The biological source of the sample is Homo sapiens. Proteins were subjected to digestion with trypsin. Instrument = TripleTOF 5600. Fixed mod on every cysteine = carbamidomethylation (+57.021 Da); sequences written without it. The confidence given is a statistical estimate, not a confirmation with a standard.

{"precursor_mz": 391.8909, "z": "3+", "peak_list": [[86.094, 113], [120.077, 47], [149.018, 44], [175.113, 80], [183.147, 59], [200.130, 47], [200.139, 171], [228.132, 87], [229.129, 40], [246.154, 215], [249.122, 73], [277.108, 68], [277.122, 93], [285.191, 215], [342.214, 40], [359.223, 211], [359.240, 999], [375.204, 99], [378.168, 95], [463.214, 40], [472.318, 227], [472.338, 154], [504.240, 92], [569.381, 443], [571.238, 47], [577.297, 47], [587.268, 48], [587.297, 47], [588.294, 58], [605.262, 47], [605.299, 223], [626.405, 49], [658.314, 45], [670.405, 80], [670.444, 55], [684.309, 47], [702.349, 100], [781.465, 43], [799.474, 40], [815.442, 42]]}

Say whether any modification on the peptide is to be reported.
No, none.

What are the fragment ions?
| m/z | ion |
|---|---|
| 246.15 | y2 |
| 359.24 | y3 |
| 472.32 | y4 |
| 569.38 | y5 |
| 285.19 | y5++ |
| 799.47 | y7 |
| 228.13 | b2 |
| 375.20 | b3 |
| 504.24 | b4 |
| 605.30 | b5 |
| 702.35 | b6 |
| 815.44 | b7 |
| 229.13 | y2-NH3 |
| 342.21 | y3-NH3 |
| 781.47 | y7-H2O |
| 200.14 | a2 |
| 577.30 | a5 |
| 378.17 | internal FET |
| 86.09 | immonium L/I |

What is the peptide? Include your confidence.
NLFETPILAR - 0.99

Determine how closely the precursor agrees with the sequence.
m/z calculated: 391.8924. Resulting error: -3.8 ppm.

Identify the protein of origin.
Lactadherin (MFGE8, Q08431), residues 356 to 365.